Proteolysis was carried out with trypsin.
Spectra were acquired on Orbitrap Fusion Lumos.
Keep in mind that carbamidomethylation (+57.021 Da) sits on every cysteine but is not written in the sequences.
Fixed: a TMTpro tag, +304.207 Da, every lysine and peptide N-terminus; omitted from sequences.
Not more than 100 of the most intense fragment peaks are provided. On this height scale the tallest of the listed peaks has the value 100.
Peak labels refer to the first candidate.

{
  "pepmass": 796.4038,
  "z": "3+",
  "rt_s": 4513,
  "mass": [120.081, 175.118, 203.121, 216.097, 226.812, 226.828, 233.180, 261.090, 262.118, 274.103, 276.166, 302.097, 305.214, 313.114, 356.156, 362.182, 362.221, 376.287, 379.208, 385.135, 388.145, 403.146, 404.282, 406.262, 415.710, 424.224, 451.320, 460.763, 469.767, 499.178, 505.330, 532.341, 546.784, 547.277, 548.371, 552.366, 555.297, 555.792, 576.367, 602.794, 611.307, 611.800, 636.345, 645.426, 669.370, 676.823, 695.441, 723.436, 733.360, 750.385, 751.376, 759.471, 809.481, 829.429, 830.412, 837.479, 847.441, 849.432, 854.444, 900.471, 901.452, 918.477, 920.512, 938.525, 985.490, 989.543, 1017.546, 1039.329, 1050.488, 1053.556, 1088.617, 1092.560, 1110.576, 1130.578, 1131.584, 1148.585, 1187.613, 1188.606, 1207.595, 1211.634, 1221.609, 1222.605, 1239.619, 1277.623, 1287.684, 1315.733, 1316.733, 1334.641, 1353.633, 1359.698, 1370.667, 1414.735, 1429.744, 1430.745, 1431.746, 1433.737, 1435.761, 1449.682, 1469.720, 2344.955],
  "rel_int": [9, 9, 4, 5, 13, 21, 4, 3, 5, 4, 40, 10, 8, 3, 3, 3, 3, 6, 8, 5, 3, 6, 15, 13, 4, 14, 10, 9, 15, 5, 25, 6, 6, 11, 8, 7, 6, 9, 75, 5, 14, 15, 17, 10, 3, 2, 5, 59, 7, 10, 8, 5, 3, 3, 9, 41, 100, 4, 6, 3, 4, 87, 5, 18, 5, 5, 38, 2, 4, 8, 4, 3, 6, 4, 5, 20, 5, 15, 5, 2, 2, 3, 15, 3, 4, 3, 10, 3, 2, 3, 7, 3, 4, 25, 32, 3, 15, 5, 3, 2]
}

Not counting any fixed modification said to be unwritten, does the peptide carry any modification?
Yes. Present: deamidation on N7.

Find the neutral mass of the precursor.
That works out to 2386.190 Da: (m/z − 1.00728) × 3.

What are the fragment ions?
120.08 -> imm. F, 175.12 -> y(1), 216.10 -> int NT, 261.09 -> int EM, 262.12 -> int FN, 274.10 -> int TN(+0.98)G, 302.10 -> int N(+0.98)GE, 305.21 -> whole tag, 356.16 -> int PNGS, 362.18 -> y(3)-NH3, 379.21 -> y(3), 388.15 -> int NTN(+0.98)G, 403.15 -> int TN(+0.98)GE, 406.26 -> b(1), 415.71 -> y(8)-NH3++, 424.22 -> y(8)++, 505.33 -> b(2), 548.37 -> a(3), 576.37 -> b(3), 636.35 -> y(6), 695.44 -> a(4), 723.44 -> b(4), 733.36 -> y(7)-NH3, 750.39 -> y(7), 809.48 -> a(5), 829.43 -> y(8)-H2O, 830.41 -> y(8)-NH3, 837.48 -> b(5), 847.44 -> y(8), 900.47 -> y(9)-H2O, 901.45 -> y(9)-NH3, 918.48 -> y(9), 920.51 -> b(6)-H2O, 938.53 -> b(6), 1017.55 -> y(10), 1053.56 -> b(7), 1092.56 -> b(8)-H2O, 1110.58 -> b(8), 1130.58 -> y(11)-H2O, 1131.58 -> y(11)-H2O isotope, 1148.59 -> y(11), 1221.61 -> b(9)-H2O, 1222.61 -> b(9)-H2O isotope, 1239.62 -> b(9), 1277.62 -> y(12), 1334.64 -> y(13), 1353.63 -> b(10)-NH3, 1370.67 -> b(10), 1449.68 -> y(14), 1469.72 -> b(11)

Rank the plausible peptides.
TVAFNTN(+0.98)GEMVAPNGSIGFR, 0.99